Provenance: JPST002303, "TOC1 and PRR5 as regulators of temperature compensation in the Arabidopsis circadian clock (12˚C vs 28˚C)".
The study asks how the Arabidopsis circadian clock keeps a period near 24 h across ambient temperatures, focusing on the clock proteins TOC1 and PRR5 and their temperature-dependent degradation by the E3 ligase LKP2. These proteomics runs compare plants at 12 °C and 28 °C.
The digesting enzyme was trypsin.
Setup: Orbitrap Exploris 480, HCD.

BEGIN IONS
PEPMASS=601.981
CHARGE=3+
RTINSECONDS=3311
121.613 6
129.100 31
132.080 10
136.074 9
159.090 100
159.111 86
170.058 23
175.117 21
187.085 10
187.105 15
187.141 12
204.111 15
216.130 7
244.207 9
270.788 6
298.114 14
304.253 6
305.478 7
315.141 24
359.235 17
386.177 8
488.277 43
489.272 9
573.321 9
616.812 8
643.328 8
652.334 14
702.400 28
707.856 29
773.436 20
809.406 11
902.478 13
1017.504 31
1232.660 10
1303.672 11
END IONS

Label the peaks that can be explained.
{"y1": 175.117, "y3": 359.235, "y4": 488.277, "y6": 702.400, "y7": 773.436, "y8": 902.478, "y9": 1017.504, "y11 2+": 616.812, "y12": 1303.672, "y12 2+": 652.334, "y14 2+": 809.406, "b2": 187.105, "y12-H2O 2+": 643.328, "y13-NH3 2+": 707.856, "a2": 159.111, "int SK": 216.130, "int WQ": 315.141, "int WQA": 386.177, "immonium W": 159.090}

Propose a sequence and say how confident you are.
SVWQASKDEATLEAIR (99%)

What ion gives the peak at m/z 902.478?
That peak, m/z 902.478, is y8: the last 8 residues (EATLEAIR), charge 1+.

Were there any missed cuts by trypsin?
1 skipped, after K7.